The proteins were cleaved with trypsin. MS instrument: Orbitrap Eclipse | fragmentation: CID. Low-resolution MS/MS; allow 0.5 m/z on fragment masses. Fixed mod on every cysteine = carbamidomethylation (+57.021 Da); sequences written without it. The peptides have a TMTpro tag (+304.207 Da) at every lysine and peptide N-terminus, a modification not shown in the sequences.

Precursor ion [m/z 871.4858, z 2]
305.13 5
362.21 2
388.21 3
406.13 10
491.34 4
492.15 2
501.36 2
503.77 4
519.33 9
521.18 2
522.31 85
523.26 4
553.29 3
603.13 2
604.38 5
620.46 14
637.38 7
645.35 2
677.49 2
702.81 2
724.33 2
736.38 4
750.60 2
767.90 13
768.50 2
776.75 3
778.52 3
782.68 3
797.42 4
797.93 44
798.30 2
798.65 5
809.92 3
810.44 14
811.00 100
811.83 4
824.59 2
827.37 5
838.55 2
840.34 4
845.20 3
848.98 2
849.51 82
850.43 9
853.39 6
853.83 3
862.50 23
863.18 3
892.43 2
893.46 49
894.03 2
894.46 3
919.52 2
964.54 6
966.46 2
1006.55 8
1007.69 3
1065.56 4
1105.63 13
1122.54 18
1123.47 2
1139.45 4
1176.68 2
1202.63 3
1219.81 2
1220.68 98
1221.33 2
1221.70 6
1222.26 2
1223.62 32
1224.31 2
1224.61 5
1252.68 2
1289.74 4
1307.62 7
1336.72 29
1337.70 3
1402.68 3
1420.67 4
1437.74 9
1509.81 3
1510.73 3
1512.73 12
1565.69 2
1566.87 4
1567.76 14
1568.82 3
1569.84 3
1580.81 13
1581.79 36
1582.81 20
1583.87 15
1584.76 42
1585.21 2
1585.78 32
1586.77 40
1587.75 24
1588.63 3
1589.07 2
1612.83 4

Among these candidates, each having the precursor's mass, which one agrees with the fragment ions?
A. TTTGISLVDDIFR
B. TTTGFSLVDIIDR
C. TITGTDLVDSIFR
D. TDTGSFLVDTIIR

Final answer: C, TITGTDLVDSIFR. Number of matched b and y ions: 7 for A, 3 for B, 21 for C and 5 for D.

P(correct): 0.99
Peak labels:
522.31	y4
637.38	y5
736.38	y6
849.51	y7
964.54	y8
1065.56	y9
1122.54	y10
1223.62	y11
1336.72	y12
406.13	b1
519.33	b2
620.46	b3
677.49	b4
778.52	b5
893.46	b6
1006.55	b7
1105.63	b8
1220.68	b9
1307.62	b10
1420.67	b11
1567.76	b12
305.13	y2-17
501.36	b2-18
1202.63	b9-18
1289.74	b10-18
1402.68	b11-18
491.34	a2
862.50	p-18^2
523.26	y4 M+1
850.43	y7 M+1
1007.69	b7 M+1
1123.47	y10 M+1
1337.70	y12 M+1
1568.82	b12 M+1